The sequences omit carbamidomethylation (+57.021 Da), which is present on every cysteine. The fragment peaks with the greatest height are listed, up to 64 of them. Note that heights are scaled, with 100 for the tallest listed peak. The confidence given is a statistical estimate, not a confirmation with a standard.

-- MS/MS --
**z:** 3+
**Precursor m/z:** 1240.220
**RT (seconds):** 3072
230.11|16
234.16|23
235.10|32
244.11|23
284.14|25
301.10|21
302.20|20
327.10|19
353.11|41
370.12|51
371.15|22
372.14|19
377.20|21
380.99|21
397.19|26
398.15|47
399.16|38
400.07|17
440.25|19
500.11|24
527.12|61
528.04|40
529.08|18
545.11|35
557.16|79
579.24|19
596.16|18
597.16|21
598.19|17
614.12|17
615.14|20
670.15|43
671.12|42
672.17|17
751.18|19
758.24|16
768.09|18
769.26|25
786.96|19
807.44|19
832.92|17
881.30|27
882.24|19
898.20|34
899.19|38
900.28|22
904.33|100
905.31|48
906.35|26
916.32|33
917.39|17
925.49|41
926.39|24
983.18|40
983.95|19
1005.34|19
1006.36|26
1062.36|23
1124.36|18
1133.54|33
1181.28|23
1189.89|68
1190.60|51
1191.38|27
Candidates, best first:
1. EGDNESGNLYYVNWLDWKDETGQTPHLCYSK, confident
Modified residues: only the fixed ones | Intensity explained: 42% | From protein: Uncharacterized protein YjcN (yjcN, O31636)
Ions assigned: 234.16 (y2), 397.19 (y3), 527.12 (b5-H2O), 545.11 (b5), 557.16 (y4), 614.12 (b6-H2O), 615.14 (b6-NH3), 670.15 (y5), 807.44 (y6), 904.33 (y7), 905.31 (y7 M+1), 916.32 (b9), 917.39 (b9 M+1), 925.49 (y15++), 983.18 (y16++), 1005.34 (y8), 1062.36 (b10-NH3), 1133.54 (y9), 1189.89 (y19++), 1190.60 (y10)

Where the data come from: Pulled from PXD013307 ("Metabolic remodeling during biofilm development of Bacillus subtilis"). Species of origin: Bacillus subtilis subsp. subtilis NCIB 3610 = ATCC 6051 = DSM 10. Conditions of this sample: strain: NCIB 3610; material: pellicle biofilm cells; time: 28 h. The digestion used trypsin. Fragmentation by HCD. Low-resolution MS/MS; allow 0.5 m/z on fragment masses.